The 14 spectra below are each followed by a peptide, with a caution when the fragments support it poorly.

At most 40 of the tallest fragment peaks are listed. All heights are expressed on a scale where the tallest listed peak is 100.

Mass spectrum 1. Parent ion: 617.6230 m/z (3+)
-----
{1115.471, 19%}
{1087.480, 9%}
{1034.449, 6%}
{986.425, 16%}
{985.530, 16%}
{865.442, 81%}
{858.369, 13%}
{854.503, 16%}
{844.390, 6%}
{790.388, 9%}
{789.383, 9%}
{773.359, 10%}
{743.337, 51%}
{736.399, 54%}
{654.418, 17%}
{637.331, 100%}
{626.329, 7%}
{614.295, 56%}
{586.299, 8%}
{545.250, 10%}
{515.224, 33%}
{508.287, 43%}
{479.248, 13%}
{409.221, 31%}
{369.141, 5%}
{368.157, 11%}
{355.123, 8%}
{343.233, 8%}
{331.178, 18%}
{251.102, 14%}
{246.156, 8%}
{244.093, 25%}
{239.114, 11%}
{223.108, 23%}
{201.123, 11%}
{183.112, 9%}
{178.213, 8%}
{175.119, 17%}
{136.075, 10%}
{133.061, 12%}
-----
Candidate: HTEFVEN[+0.9840]QEVEVYAR (prob. 98%)
PTMs: deamidation on N7 | Monoisotopic mass: 1849.8483 Da | Organism: Trichoplusia ni
Labelled peaks:
-----
{1115.471, 19%} [b9]
{1087.480, 9%} [?]
{1034.449, 6%} [?]
{986.425, 16%} [b8]
{985.530, 16%} [?]
{865.442, 81%} [y7]
{858.369, 13%} [b7]
{854.503, 16%} [?]
{844.390, 6%} [?]
{790.388, 9%} [?]
{789.383, 9%} [?]
{773.359, 10%} [?]
{743.337, 51%} [b6]
{736.399, 54%} [y6]
{654.418, 17%} [?]
{637.331, 100%} [y5]
{626.329, 7%} [?]
{614.295, 56%} [b5]
{586.299, 8%} [a5]
{545.250, 10%} [?]
{515.224, 33%} [b4]
{508.287, 43%} [y4]
{479.248, 13%} [?]
{409.221, 31%} [y3]
{369.141, 5%} [?]
{368.157, 11%} [b3]
{355.123, 8%} [?]
{343.233, 8%} [?]
{331.178, 18%} [?]
{251.102, 14%} [?]
{246.156, 8%} [y2]
{244.093, 25%} [N[+0.9840]Q internal]
{239.114, 11%} [b2]
{223.108, 23%} [?]
{201.123, 11%} [?]
{183.112, 9%} [?]
{178.213, 8%} [?]
{175.119, 17%} [y1]
{136.075, 10%} [imm Y]
{133.061, 12%} [?]
-----

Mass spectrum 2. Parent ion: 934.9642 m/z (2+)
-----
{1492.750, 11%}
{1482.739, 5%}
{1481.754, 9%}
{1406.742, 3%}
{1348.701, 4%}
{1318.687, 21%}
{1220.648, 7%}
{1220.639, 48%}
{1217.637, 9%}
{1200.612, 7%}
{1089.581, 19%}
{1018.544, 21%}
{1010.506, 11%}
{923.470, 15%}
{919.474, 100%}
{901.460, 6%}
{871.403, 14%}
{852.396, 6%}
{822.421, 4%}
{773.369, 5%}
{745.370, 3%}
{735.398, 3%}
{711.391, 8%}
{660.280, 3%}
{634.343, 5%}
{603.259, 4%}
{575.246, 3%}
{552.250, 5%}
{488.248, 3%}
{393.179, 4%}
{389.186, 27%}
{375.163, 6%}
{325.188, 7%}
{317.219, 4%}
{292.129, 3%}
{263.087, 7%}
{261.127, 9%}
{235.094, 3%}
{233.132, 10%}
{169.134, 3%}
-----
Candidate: MMISGGAPLSPDTHAQVR isolated at M+1 (prob. 90%)
PTMs: none | Monoisotopic mass: 1866.9080 Da | Organism: Trichoplusia ni
Labelled peaks:
-----
{1492.750, 11%} [y15]
{1482.739, 5%} [?]
{1481.754, 9%} [?]
{1406.742, 3%} [?]
{1348.701, 4%} [y13]
{1318.687, 21%} [?]
{1220.648, 7%} [?]
{1220.639, 48%} [y11]
{1217.637, 9%} [?]
{1200.612, 7%} [?]
{1089.581, 19%} [?]
{1018.544, 21%} [?]
{1010.506, 11%} [y9]
{923.470, 15%} [y8]
{919.474, 100%} [?]
{901.460, 6%} [?]
{871.403, 14%} [?]
{852.396, 6%} [?]
{822.421, 4%} [?]
{773.369, 5%} [?]
{745.370, 3%} [?]
{735.398, 3%} [?]
{711.391, 8%} [y6]
{660.280, 3%} [?]
{634.343, 5%} [?]
{603.259, 4%} [?]
{575.246, 3%} [?]
{552.250, 5%} [?]
{488.248, 3%} [?]
{393.179, 4%} [?]
{389.186, 27%} [MISG internal]
{375.163, 6%} [?]
{325.188, 7%} [?]
{317.219, 4%} [?]
{292.129, 3%} [?]
{263.087, 7%} [b2]
{261.127, 9%} [?]
{235.094, 3%} [a2]
{233.132, 10%} [?]
{169.134, 3%} [?]
-----

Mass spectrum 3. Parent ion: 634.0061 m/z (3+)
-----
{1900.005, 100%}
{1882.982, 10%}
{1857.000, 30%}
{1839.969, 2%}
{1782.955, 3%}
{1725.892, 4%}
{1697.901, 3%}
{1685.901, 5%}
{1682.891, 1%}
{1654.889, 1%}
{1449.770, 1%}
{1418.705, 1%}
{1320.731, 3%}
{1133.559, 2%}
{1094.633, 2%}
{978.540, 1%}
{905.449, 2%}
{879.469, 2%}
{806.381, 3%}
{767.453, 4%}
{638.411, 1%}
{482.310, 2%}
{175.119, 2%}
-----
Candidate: [+43.0058]-GPPREPEVVEERPPLR (prob. 85%)
PTMs: carbamylation on the N-terminus | Monoisotopic mass: 1898.9963 Da | Organism: Trichoplusia ni
Labelled peaks:
-----
{1900.005, 100%} [prec]
{1882.982, 10%} [?]
{1857.000, 30%} [?]
{1839.969, 2%} [?]
{1782.955, 3%} [y15-NH3]
{1725.892, 4%} [b15]
{1697.901, 3%} [a15]
{1685.901, 5%} [y14-NH3]
{1682.891, 1%} [?]
{1654.889, 1%} [?]
{1449.770, 1%} [y12]
{1418.705, 1%} [b12]
{1320.731, 3%} [y11]
{1133.559, 2%} [b10]
{1094.633, 2%} [y9]
{978.540, 1%} [y8-NH3]
{905.449, 2%} [b8]
{879.469, 2%} [y7-NH3]
{806.381, 3%} [b7]
{767.453, 4%} [y6]
{638.411, 1%} [y5]
{482.310, 2%} [y4]
{175.119, 2%} [y1]
-----

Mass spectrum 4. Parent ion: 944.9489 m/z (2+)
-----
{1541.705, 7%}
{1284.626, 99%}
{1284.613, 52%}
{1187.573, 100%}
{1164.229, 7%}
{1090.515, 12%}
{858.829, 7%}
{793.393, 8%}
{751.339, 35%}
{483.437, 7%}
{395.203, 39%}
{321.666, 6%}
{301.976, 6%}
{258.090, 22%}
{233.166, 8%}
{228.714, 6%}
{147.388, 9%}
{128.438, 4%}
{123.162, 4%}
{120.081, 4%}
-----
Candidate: FLSPC[+57.0215]PPPIEPGSN[+0.9840]YGR (prob. 90%)
PTMs: carbamidomethylation on C5 and deamidation on N14 | Monoisotopic mass: 1887.8825 Da
Labelled peaks:
-----
{1541.705, 7%} [y14]
{1284.626, 99%} [y12]
{1284.613, 52%} [?]
{1187.573, 100%} [y11]
{1164.229, 7%} [?]
{1090.515, 12%} [y10]
{858.829, 7%} [?]
{793.393, 8%} [?]
{751.339, 35%} [y7]
{483.437, 7%} [?]
{395.203, 39%} [y3]
{321.666, 6%} [?]
{301.976, 6%} [?]
{258.090, 22%} [PC[+57.0215] internal]
{233.166, 8%} [a2]
{228.714, 6%} [?]
{147.388, 9%} [?]
{128.438, 4%} [?]
{123.162, 4%} [?]
{120.081, 4%} [imm F]
-----

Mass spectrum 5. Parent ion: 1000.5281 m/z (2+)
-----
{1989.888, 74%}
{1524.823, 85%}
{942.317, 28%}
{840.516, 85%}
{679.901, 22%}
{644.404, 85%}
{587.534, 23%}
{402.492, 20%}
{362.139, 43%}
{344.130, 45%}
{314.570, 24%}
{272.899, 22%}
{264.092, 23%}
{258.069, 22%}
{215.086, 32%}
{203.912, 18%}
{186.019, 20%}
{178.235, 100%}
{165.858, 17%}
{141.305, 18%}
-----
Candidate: MTEIPLDDMLPVPLSSIK isolated at M+1 (prob. 60%)
Labelled peaks:
-----
{1989.888, 74%} [?]
{1524.823, 85%} [y14]
{942.317, 28%} [?]
{840.516, 85%} [y8]
{679.901, 22%} [?]
{644.404, 85%} [y6]
{587.534, 23%} [?]
{402.492, 20%} [?]
{362.139, 43%} [b3]
{344.130, 45%} [b3-H2O]
{314.570, 24%} [?]
{272.899, 22%} [?]
{264.092, 23%} [?]
{258.069, 22%} [?]
{215.086, 32%} [b2-H2O]
{203.912, 18%} [?]
{186.019, 20%} [?]
{178.235, 100%} [?]
{165.858, 17%} [?]
{141.305, 18%} [?]
-----

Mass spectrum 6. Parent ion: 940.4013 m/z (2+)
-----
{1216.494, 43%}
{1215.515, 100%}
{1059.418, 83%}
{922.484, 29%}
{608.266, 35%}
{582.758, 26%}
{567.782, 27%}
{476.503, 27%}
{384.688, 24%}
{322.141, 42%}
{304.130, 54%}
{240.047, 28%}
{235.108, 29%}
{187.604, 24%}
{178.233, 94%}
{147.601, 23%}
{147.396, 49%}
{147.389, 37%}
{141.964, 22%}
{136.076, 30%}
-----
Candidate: YASVNEGVYQC[+57.0215]TEC[+57.0215]AK isolated at M+1 (prob. 85%)
PTMs: carbamidomethylation on C11 and carbamidomethylation on C14 | Monoisotopic mass: 1877.7924 Da
Labelled peaks:
-----
{1216.494, 43%} [?]
{1215.515, 100%} [y10]
{1059.418, 83%} [y8]
{922.484, 29%} [?]
{608.266, 35%} [y5]
{582.758, 26%} [?]
{567.782, 27%} [?]
{476.503, 27%} [?]
{384.688, 24%} [?]
{322.141, 42%} [b3]
{304.130, 54%} [b3-H2O]
{240.047, 28%} [?]
{235.108, 29%} [b2]
{187.604, 24%} [?]
{178.233, 94%} [?]
{147.601, 23%} [?]
{147.396, 49%} [?]
{147.389, 37%} [?]
{141.964, 22%} [?]
{136.076, 30%} [imm Y]
-----

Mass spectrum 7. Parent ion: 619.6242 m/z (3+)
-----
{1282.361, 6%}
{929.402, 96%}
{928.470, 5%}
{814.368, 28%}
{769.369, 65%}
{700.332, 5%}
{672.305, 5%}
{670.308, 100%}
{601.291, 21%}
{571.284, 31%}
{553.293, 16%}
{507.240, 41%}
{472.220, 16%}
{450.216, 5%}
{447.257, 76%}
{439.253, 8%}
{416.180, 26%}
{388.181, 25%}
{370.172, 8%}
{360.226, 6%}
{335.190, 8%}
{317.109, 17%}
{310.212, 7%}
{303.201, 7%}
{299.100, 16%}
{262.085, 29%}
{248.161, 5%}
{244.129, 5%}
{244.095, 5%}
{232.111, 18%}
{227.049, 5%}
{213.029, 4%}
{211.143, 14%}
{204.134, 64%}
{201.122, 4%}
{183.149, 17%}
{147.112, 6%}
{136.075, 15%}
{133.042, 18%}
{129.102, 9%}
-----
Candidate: TC[+57.0215]PIVENIC[+57.0215]VYGDSTK isolated at M+1 (prob. 99%)
PTMs: carbamidomethylation on C2 and carbamidomethylation on C9 | Monoisotopic mass: 1854.8492 Da | Organism: Trichoplusia ni
Labelled peaks:
-----
{1282.361, 6%} [?]
{929.402, 96%} [y8]
{928.470, 5%} [?]
{814.368, 28%} [b7]
{769.369, 65%} [y7]
{700.332, 5%} [b6]
{672.305, 5%} [?]
{670.308, 100%} [y6]
{601.291, 21%} [?]
{571.284, 31%} [b5]
{553.293, 16%} [PIVEN internal]
{507.240, 41%} [y5]
{472.220, 16%} [b4]
{450.216, 5%} [y4]
{447.257, 76%} [?]
{439.253, 8%} [PIVE internal]
{416.180, 26%} [?]
{388.181, 25%} [?]
{370.172, 8%} [?]
{360.226, 6%} [?]
{335.190, 8%} [y3]
{317.109, 17%} [?]
{310.212, 7%} [PIV internal]
{303.201, 7%} [?]
{299.100, 16%} [?]
{262.085, 29%} [b2]
{248.161, 5%} [y2]
{244.129, 5%} [?]
{244.095, 5%} [?]
{232.111, 18%} [?]
{227.049, 5%} [?]
{213.029, 4%} [?]
{211.143, 14%} [PI internal]
{204.134, 64%} [?]
{201.122, 4%} [?]
{183.149, 17%} [PI-CO internal]
{147.112, 6%} [y1]
{136.075, 15%} [imm Y]
{133.042, 18%} [imm C(cam)]
{129.102, 9%} [y1-H2O]
-----

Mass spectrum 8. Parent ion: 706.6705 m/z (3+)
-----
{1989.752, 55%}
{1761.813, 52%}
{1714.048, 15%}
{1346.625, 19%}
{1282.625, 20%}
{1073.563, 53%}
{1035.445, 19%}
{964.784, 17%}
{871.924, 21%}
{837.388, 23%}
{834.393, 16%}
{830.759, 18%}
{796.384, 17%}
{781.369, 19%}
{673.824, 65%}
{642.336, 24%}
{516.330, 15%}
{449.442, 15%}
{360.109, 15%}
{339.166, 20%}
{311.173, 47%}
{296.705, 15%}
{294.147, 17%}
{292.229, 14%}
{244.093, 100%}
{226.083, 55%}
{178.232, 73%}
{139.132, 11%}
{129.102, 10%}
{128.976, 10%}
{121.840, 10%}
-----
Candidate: ENIAQNTPTLHNSM[+15.9949]SQTSK isolated at M+1 (prob. 60%)
Labelled peaks:
-----
{1989.752, 55%} [?]
{1761.813, 52%} [?]
{1714.048, 15%} [?]
{1346.625, 19%} [?]
{1282.625, 20%} [?]
{1073.563, 53%} [?]
{1035.445, 19%} [y9]
{964.784, 17%} [?]
{871.924, 21%} [?]
{837.388, 23%} [?]
{834.393, 16%} [y8-CH4SO]
{830.759, 18%} [?]
{796.384, 17%} [?]
{781.369, 19%} [y14^2]
{673.824, 65%} [y12^2]
{642.336, 24%} [?]
{516.330, 15%} [?]
{449.442, 15%} [?]
{360.109, 15%} [?]
{339.166, 20%} [b3-H2O]
{311.173, 47%} [?]
{296.705, 15%} [?]
{294.147, 17%} [?]
{292.229, 14%} [?]
{244.093, 100%} [b2]
{226.083, 55%} [b2-H2O]
{178.232, 73%} [?]
{139.132, 11%} [?]
{129.102, 10%} [y1-H2O]
{128.976, 10%} [?]
{121.840, 10%} [?]
-----

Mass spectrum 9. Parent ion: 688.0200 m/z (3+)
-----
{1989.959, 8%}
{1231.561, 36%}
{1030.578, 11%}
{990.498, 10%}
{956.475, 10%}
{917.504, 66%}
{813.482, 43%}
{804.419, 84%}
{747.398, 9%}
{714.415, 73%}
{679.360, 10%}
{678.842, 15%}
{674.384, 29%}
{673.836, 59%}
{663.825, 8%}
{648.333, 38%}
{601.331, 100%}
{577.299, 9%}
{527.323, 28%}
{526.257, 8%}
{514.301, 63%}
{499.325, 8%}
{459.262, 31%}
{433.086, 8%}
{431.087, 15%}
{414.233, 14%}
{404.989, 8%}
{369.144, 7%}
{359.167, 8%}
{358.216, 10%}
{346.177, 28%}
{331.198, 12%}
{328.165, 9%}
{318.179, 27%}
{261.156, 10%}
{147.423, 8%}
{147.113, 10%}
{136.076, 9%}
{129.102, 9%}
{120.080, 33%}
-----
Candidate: KGDILFSNDGN[+0.9840]SVISPVGNK (prob. 70%); else KGDILFSN[+0.9840]DGNSVISPVGNK (prob. 15%)
Organism: Trichoplusia ni
Labelled peaks (first sequence):
-----
{1989.959, 8%} [?]
{1231.561, 36%} [b12-H2O]
{1030.578, 11%} [?]
{990.498, 10%} [b9]
{956.475, 10%} [?]
{917.504, 66%} [?]
{813.482, 43%} [y8]
{804.419, 84%} [?]
{747.398, 9%} [?]
{714.415, 73%} [y7]
{679.360, 10%} [?]
{678.842, 15%} [?]
{674.384, 29%} [b6]
{673.836, 59%} [?]
{663.825, 8%} [?]
{648.333, 38%} [?]
{601.331, 100%} [y6]
{577.299, 9%} [?]
{527.323, 28%} [b5]
{526.257, 8%} [?]
{514.301, 63%} [y5]
{499.325, 8%} [a5]
{459.262, 31%} [?]
{433.086, 8%} [?]
{431.087, 15%} [?]
{414.233, 14%} [b4]
{404.989, 8%} [?]
{369.144, 7%} [?]
{359.167, 8%} [?]
{358.216, 10%} [?]
{346.177, 28%} [?]
{331.198, 12%} [?]
{328.165, 9%} [?]
{318.179, 27%} [y3]
{261.156, 10%} [y2]
{147.423, 8%} [?]
{147.113, 10%} [y1]
{136.076, 9%} [?]
{129.102, 9%} [y1-H2O]
{120.080, 33%} [imm F]
-----

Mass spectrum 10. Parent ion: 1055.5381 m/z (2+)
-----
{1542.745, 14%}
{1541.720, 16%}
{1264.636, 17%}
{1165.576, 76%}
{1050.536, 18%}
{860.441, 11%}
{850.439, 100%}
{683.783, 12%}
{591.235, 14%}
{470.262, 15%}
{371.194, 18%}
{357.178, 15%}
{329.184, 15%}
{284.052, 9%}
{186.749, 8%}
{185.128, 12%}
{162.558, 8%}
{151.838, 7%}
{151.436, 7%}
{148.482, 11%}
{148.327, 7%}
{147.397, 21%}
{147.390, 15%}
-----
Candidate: LAADVVNYVN[+0.9840]SLPEYSNIK (prob. 90%)
PTMs: deamidation on N10 | Monoisotopic mass: 2109.0630 Da | Organism: Trichoplusia ni
Labelled peaks:
-----
{1542.745, 14%} [?]
{1541.720, 16%} [y13]
{1264.636, 17%} [y11]
{1165.576, 76%} [y10]
{1050.536, 18%} [y9]
{860.441, 11%} [?]
{850.439, 100%} [y7]
{683.783, 12%} [?]
{591.235, 14%} [?]
{470.262, 15%} [b5]
{371.194, 18%} [b4]
{357.178, 15%} [AADV internal]
{329.184, 15%} [?]
{284.052, 9%} [?]
{186.749, 8%} [?]
{185.128, 12%} [b2]
{162.558, 8%} [?]
{151.838, 7%} [?]
{151.436, 7%} [?]
{148.482, 11%} [?]
{148.327, 7%} [?]
{147.397, 21%} [?]
{147.390, 15%} [?]
-----

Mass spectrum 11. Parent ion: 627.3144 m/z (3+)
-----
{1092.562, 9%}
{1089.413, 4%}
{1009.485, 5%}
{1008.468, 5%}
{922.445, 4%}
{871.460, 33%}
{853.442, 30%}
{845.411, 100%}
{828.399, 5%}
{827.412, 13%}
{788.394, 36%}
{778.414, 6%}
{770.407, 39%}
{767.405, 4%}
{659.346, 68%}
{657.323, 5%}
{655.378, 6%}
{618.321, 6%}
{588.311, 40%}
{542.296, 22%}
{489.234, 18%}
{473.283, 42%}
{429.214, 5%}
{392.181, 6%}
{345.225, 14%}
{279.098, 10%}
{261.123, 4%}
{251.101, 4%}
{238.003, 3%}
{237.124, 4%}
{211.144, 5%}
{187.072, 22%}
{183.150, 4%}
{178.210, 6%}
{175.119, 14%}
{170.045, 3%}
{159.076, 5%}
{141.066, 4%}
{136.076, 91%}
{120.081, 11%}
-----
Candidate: LPAPYLDTYGEADQGLR isolated at M+1 (prob. 99%)
PTMs: none | Monoisotopic mass: 1877.9159 Da | Organism: Trichoplusia ni
Labelled peaks:
-----
{1092.562, 9%} [?]
{1089.413, 4%} [?]
{1009.485, 5%} [?]
{1008.468, 5%} [y9]
{922.445, 4%} [?]
{871.460, 33%} [b8]
{853.442, 30%} [b8-H2O]
{845.411, 100%} [y8]
{828.399, 5%} [?]
{827.412, 13%} [?]
{788.394, 36%} [y7]
{778.414, 6%} [?]
{770.407, 39%} [b7]
{767.405, 4%} [?]
{659.346, 68%} [y6]
{657.323, 5%} [PAPYLD internal]
{655.378, 6%} [b6]
{618.321, 6%} [?]
{588.311, 40%} [y5]
{542.296, 22%} [b5]
{489.234, 18%} [PYLD internal]
{473.283, 42%} [y4]
{429.214, 5%} [PAPY internal]
{392.181, 6%} [YLD internal]
{345.225, 14%} [y3]
{279.098, 10%} [?]
{261.123, 4%} [PY internal]
{251.101, 4%} [?]
{238.003, 3%} [?]
{237.124, 4%} [?]
{211.144, 5%} [b2]
{187.072, 22%} [GE internal]
{183.150, 4%} [a2]
{178.210, 6%} [?]
{175.119, 14%} [y1]
{170.045, 3%} [?]
{159.076, 5%} [GE-CO internal]
{141.066, 4%} [?]
{136.076, 91%} [imm Y]
{120.081, 11%} [?]
-----

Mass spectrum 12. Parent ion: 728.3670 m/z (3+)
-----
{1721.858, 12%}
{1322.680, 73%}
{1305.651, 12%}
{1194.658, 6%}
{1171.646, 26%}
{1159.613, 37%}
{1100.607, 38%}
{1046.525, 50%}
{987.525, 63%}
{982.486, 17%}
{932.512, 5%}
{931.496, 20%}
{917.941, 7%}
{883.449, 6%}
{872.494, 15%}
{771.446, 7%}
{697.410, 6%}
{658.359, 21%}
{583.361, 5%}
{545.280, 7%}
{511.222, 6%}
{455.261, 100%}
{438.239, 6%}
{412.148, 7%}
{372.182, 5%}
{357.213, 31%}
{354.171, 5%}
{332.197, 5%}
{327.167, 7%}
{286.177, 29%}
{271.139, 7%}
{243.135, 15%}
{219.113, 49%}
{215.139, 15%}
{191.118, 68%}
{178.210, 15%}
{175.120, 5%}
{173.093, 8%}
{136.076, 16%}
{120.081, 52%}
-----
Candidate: AFLEENGVYLDSFNKPPNK isolated at M+1 (prob. 99%)
PTMs: none | Monoisotopic mass: 2181.0742 Da | Organism: Trichoplusia ni
Labelled peaks:
-----
{1721.858, 12%} [y15]
{1322.680, 73%} [y11]
{1305.651, 12%} [y11-NH3]
{1194.658, 6%} [?]
{1171.646, 26%} [?]
{1159.613, 37%} [y10]
{1100.607, 38%} [?]
{1046.525, 50%} [y9]
{987.525, 63%} [?]
{982.486, 17%} [y17^2]
{932.512, 5%} [?]
{931.496, 20%} [y8]
{917.941, 7%} [?]
{883.449, 6%} [?]
{872.494, 15%} [?]
{771.446, 7%} [?]
{697.410, 6%} [y6]
{658.359, 21%} [?]
{583.361, 5%} [y5]
{545.280, 7%} [?]
{511.222, 6%} [?]
{455.261, 100%} [y4]
{438.239, 6%} [y4-NH3]
{412.148, 7%} [?]
{372.182, 5%} [?]
{357.213, 31%} [?]
{354.171, 5%} [?]
{332.197, 5%} [b3]
{327.167, 7%} [?]
{286.177, 29%} [?]
{271.139, 7%} [NGV internal]
{243.135, 15%} [LE internal]
{219.113, 49%} [b2]
{215.139, 15%} [LE-CO internal]
{191.118, 68%} [a2]
{178.210, 15%} [?]
{175.120, 5%} [?]
{173.093, 8%} [?]
{136.076, 16%} [imm Y]
{120.081, 52%} [imm F]
-----

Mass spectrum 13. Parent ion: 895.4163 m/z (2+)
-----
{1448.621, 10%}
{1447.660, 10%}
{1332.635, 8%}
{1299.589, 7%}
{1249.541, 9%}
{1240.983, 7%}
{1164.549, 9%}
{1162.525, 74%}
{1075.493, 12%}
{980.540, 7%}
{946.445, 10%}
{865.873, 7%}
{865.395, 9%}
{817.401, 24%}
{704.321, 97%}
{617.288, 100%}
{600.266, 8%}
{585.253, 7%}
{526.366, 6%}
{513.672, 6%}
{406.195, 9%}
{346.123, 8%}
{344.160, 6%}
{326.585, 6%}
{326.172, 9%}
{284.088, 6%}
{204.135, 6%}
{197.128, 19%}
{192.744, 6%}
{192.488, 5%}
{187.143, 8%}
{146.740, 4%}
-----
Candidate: LTENGLSEEISPNSDGK (prob. 90%)
PTMs: none | Monoisotopic mass: 1788.8378 Da | Organism: Trichoplusia ni
Labelled peaks:
-----
{1448.621, 10%} [?]
{1447.660, 10%} [?]
{1332.635, 8%} [y13]
{1299.589, 7%} [?]
{1249.541, 9%} [?]
{1240.983, 7%} [?]
{1164.549, 9%} [?]
{1162.525, 74%} [y11]
{1075.493, 12%} [y10]
{980.540, 7%} [?]
{946.445, 10%} [y9]
{865.873, 7%} [?]
{865.395, 9%} [?]
{817.401, 24%} [y8]
{704.321, 97%} [y7]
{617.288, 100%} [y6]
{600.266, 8%} [y6-NH3]
{585.253, 7%} [?]
{526.366, 6%} [?]
{513.672, 6%} [?]
{406.195, 9%} [y4]
{346.123, 8%} [SEE internal]
{344.160, 6%} [?]
{326.585, 6%} [?]
{326.172, 9%} [b3-H2O]
{284.088, 6%} [?]
{204.135, 6%} [y2]
{197.128, 19%} [b2-H2O]
{192.744, 6%} [?]
{192.488, 5%} [?]
{187.143, 8%} [a2]
{146.740, 4%} [?]
-----

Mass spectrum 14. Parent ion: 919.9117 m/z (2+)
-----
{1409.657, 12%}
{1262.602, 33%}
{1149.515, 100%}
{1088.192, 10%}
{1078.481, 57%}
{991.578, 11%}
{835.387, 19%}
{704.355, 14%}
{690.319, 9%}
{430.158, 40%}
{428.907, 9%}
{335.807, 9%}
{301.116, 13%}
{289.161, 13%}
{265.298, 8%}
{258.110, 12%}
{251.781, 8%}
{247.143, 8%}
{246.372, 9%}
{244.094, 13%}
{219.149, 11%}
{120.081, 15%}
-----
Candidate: [+43.0058]-EAGEFLANEMGQMVNR (prob. 90%)
PTMs: carbamylation on the N-terminus | Monoisotopic mass: 1837.8087 Da | Organism: Trichoplusia ni
Labelled peaks:
-----
{1409.657, 12%} [y12]
{1262.602, 33%} [y11]
{1149.515, 100%} [y10]
{1088.192, 10%} [?]
{1078.481, 57%} [y9]
{991.578, 11%} [?]
{835.387, 19%} [y7]
{704.355, 14%} [y6]
{690.319, 9%} [b6]
{430.158, 40%} [b4]
{428.907, 9%} [?]
{335.807, 9%} [?]
{301.116, 13%} [b3]
{289.161, 13%} [y2]
{265.298, 8%} [?]
{258.110, 12%} [AGE internal]
{251.781, 8%} [?]
{247.143, 8%} [?]
{246.372, 9%} [?]
{244.094, 13%} [b2]
{219.149, 11%} [?]
{120.081, 15%} [imm F]
-----

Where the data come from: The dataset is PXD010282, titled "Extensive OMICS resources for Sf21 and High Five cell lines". Organisms in this study: Spodoptera frugiperda and Trichoplusia ni. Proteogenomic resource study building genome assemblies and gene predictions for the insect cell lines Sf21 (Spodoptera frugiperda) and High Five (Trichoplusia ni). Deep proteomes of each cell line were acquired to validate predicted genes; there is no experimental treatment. The protease here was trypsin. The software merged each recognised isotope cluster into one peak at charge 1.